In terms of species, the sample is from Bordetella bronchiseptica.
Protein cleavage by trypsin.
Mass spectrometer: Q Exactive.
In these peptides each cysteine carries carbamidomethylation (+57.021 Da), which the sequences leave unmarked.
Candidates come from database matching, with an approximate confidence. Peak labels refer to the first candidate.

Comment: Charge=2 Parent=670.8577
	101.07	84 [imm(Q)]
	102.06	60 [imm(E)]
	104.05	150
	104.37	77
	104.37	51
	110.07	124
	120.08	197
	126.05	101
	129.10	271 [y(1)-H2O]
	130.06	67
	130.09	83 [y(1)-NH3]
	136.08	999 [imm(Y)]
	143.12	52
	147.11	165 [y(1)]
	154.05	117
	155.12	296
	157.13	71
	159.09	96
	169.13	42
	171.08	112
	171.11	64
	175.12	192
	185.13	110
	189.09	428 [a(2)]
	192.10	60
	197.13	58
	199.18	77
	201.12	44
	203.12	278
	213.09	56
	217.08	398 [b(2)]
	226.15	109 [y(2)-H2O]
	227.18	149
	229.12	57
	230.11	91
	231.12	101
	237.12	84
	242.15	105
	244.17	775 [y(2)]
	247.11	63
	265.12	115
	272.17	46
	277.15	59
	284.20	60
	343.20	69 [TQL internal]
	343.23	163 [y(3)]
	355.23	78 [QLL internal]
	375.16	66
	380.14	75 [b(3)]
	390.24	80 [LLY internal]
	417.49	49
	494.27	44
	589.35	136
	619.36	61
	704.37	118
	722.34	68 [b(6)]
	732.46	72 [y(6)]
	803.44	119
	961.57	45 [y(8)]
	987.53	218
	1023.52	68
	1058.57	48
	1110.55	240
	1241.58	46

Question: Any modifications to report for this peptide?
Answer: No, none to report.

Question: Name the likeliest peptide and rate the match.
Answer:
1. SEYTQLLYVPK (high, 99%)
Probably co-isolated: VMSGYVDAMVIR, 2+, precursor 670.84. Ions: 175.12 [y(1)], 231.12 [b(2)], 589.35 [y(5)], 704.37 [y(6)], 803.44 [y(7)], 1023.52 [y(9)], 1110.55 [y(10)]